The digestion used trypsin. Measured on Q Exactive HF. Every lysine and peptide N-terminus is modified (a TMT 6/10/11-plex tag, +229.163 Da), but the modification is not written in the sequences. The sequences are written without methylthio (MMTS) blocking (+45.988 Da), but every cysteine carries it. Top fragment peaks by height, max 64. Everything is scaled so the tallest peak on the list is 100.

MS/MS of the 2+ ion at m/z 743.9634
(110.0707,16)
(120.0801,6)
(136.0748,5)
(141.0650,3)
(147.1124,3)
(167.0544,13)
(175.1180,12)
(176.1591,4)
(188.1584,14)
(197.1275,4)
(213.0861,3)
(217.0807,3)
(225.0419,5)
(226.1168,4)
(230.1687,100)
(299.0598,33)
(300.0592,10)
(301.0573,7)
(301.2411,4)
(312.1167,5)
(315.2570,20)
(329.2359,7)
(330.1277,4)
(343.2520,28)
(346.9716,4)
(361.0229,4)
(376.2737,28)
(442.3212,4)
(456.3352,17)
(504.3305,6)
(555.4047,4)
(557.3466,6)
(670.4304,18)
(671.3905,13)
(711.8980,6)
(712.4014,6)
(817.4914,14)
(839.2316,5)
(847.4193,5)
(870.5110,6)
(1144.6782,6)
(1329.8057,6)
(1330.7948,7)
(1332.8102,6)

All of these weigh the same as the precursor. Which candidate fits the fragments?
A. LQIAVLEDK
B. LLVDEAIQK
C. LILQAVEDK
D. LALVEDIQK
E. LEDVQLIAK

B, peptide LLVDEAIQK.

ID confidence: 99%
Peaks accounted for:
230.1687 tag ion
343.2520 b1
376.2737 y1
315.2570 a1
670.4304 b4
456.3352 b2
817.4914 y5
870.5110 b6
1144.6782 y8
504.3305 y2
555.4047 b3